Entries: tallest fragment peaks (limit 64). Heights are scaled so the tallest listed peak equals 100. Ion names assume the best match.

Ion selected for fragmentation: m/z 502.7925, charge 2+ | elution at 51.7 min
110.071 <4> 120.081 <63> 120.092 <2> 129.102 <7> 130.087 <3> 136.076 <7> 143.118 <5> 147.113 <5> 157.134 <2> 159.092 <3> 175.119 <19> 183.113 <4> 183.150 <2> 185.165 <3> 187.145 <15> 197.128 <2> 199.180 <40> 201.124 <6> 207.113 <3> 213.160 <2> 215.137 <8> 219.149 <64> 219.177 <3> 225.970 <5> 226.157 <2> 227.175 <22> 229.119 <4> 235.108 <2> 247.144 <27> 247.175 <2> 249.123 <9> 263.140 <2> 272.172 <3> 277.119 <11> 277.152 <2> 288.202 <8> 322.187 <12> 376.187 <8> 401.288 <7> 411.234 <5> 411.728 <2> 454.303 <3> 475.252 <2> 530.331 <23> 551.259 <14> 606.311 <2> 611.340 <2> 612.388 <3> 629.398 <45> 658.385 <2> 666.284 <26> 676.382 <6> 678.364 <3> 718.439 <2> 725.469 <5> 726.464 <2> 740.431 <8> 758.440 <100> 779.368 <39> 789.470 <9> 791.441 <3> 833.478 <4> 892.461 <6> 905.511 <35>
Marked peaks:
175.119 y(1) +R
288.202 y(2) +L
401.288 y(3) +L
530.331 y(4) +E
629.398 y(5) +V
758.440 y(6) +E
905.511 y(7) +F
247.144 b(2) +VF
376.187 b(3) +E
475.252 b(4) +V
740.431 y(6)-H2O
219.149 a(2)
199.180 internal LL-CO
201.124 internal EV-CO
227.175 internal LL
229.119 internal EV
249.123 internal FE-CO
277.119 internal FE
120.081 Imm-F
Top candidate: VFEVELLR (prob. 99%)
Modified residues: none | Explained intensity: 67% | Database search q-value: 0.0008 | Observed mass: 1003.570 Da | Residues the ladder does not order: none

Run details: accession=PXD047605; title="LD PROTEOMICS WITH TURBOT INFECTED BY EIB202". Sample from Scophthalmus maximus. Recorded for this sample: material: liver lipid droplets; time: 48 hours post-injection; treatment: PBS injection (control). Protein digestion was performed with trypsin. Spectra from Q Exactive HF, fragmentation method HCD.